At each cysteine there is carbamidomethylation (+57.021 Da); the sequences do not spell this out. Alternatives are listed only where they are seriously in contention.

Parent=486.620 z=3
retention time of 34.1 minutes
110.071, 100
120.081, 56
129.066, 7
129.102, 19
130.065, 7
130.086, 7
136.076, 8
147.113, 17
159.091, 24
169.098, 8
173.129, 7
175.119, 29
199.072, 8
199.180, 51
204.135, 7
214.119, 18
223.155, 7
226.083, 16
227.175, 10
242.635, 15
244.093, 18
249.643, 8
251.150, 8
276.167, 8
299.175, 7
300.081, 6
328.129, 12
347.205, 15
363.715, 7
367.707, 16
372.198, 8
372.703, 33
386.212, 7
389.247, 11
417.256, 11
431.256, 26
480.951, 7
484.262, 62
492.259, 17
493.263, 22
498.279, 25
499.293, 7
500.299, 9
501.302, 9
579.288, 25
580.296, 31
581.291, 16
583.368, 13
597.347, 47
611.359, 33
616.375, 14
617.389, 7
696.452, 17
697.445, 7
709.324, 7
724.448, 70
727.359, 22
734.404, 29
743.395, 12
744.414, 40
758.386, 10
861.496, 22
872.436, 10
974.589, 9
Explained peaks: H immonium = 110.071 | y1 = 175.119 | internal IL-CO = 199.180 | internal LH-CO = 223.155 | internal IL = 227.175 | y4^2+ = 242.635 | b4^2+ = 249.643 | internal LH = 251.150 | y5^2+ = 299.175 | y3 = 347.205 | y6^2+ = 367.707 | b7^2+ = 431.256 | y4 = 484.262 | b4 = 498.279 | a5 = 583.368 | y5 = 597.347 | b5 = 611.359 | a6 = 696.452 | b6 = 724.448 | y6 = 734.404 | b7 = 861.496 | b8 = 974.589
Peptide call: (carb)-GRLQILHIHTAR (0.60)
Measured neutral mass: 1456.838 Da

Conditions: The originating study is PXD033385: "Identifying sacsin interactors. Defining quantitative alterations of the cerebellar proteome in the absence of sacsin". The study covers Homo sapiens and Mus musculus. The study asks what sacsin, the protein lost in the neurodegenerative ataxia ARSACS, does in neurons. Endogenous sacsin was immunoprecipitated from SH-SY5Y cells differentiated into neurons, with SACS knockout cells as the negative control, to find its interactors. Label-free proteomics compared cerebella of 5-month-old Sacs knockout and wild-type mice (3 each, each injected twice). The digesting enzyme was trypsin. Method used for fragmentation: HCD.